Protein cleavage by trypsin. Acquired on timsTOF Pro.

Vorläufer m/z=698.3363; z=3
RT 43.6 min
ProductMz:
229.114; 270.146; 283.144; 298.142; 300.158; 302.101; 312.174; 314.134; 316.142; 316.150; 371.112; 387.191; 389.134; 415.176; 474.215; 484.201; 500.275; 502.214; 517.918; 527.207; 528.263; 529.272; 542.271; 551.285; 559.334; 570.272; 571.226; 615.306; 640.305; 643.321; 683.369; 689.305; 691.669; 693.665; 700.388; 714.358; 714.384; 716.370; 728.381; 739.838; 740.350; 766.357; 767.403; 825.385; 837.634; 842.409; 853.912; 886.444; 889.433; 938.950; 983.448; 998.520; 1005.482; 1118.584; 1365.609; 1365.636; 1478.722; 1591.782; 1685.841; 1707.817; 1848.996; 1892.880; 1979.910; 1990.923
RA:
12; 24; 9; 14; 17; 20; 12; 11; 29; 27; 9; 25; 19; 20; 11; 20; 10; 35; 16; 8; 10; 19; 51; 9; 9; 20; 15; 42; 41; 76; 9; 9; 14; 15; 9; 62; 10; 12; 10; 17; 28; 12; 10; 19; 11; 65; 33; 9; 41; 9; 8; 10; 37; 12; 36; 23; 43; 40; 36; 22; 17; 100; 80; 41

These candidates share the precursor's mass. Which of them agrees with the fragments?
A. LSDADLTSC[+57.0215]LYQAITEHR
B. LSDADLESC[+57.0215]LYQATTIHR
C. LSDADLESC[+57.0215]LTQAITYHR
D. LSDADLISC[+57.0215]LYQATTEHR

Option D. Number of matched b and y ions: 12 for A, 11 for B, 11 for C and 18 for D.

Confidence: high
Ions assigned: b3-H2O = 298.142 | ADL internal = 300.158 | DAD internal = 302.101 | y2 = 312.174 | b3 = 316.150 | b4 = 387.191 | b5-H2O = 484.201 | b5 = 502.214 | y4 = 542.271 | b6 = 615.306 | y5 = 643.321 | a7 = 700.388 | y6 = 714.358 | b7 = 728.381 | y7-NH3 = 825.385 | y7 = 842.409 | y14 2+ = 853.912 | y15 2+ = 889.433 | y8 = 1005.482 | y11 = 1365.609 | y12 = 1478.722 | y13 = 1591.782 | y16 = 1892.880 | y17 = 1979.910